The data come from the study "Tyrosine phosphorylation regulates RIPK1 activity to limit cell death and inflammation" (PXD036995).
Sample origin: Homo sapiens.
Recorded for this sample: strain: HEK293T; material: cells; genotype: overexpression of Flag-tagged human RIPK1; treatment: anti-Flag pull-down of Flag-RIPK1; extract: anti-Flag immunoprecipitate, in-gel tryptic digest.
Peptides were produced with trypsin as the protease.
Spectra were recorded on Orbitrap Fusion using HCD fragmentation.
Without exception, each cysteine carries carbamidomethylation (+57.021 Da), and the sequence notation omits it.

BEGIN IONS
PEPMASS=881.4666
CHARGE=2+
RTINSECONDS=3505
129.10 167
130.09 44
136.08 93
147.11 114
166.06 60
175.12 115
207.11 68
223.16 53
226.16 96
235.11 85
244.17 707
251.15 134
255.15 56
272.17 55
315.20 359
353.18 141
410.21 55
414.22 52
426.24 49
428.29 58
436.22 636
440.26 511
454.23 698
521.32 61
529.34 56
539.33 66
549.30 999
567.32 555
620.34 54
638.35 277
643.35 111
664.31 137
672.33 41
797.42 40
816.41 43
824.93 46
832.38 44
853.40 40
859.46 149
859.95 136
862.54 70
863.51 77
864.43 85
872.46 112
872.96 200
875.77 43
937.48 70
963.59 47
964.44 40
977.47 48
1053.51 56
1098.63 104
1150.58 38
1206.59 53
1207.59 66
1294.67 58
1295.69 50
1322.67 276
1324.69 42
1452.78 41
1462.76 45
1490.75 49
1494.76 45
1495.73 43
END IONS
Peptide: IHYLDTTTLIEPAPR with a sodium ion in place of a proton (+21.982 Da) (unlocalised)
ID confidence: 90%
From protein: Crk-like protein (CRKL, P46109)
Position in protein: 90-104
Organism: Homo sapiens
Measured neutral mass: 1760.919 Da
Fragment annotation:
136.08 imm Y
175.12 y1
223.16 a2
251.15 b2
255.15 y2-NH3
272.17 y2
414.22 b3
440.26 y4
664.31 b5
816.41 y14-NH3(2+)
824.93 y14(2+)
872.46 p-H2O(2+)
872.96 p-NH3(2+)
1098.63 y10
1294.67 a11
1322.67 b11
1462.76 a13
1490.75 b13
1494.76 y13-NH3